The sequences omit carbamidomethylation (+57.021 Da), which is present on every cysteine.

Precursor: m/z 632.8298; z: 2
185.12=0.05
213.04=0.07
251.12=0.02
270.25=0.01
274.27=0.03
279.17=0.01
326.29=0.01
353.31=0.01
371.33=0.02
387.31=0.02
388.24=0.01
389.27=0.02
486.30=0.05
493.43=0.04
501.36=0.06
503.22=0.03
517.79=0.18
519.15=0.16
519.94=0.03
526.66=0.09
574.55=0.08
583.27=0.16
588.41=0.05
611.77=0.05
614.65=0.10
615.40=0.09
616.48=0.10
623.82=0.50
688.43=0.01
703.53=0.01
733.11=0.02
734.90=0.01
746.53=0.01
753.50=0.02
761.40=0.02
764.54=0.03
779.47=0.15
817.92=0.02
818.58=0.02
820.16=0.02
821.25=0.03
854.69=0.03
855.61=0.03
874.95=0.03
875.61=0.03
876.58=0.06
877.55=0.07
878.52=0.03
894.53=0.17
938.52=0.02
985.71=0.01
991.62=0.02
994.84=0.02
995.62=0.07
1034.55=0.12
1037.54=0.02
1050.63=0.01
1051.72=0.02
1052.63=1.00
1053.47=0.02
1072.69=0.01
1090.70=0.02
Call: VIGTDYDNIVR - 0.99
Modified residues: none
Calculated mass: 1263.6459 Da
Share of listed intensity explained: 71%
Bonds covered: 10 of 10
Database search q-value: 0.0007
Protein match: UDP-N-acetylglucosamine 2-epimerase (non-hydrolyzing) (capP, A0A0H3KDG3)
Peak labels: 1052.63 y9, 623.82 parent-H2O++, 517.79 y9-H2O++, 894.53 y7, 583.27 y10++, 779.47 y6, 1034.55 y9-H2O, 616.48 y5, 526.66 y9++, 574.55 y10-H2O++, 995.62 y8, 877.55 y7-NH3, 501.36 y4, 876.58 y7-H2O, 486.30 b5, 274.27 y2, 764.54 b7, 1090.70 b10, 991.62 b9, 371.33 b4, 387.31 y3, 1053.47 y9 isotope, 353.31 b4-H2O

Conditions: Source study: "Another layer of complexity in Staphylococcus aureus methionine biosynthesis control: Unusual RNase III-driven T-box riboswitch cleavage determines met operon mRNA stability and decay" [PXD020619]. The sample derives from Staphylococcus aureus subsp. aureus str. Newman. Sample details: strain: Newman; material: cells; medium: chemically defined medium without methionine; treatment: methionine addition after methionine deprivation; dose: 10 mM methionine. Peptides were produced with trypsin as the protease. Low-resolution MS/MS; allow 0.5 m/z on fragment masses.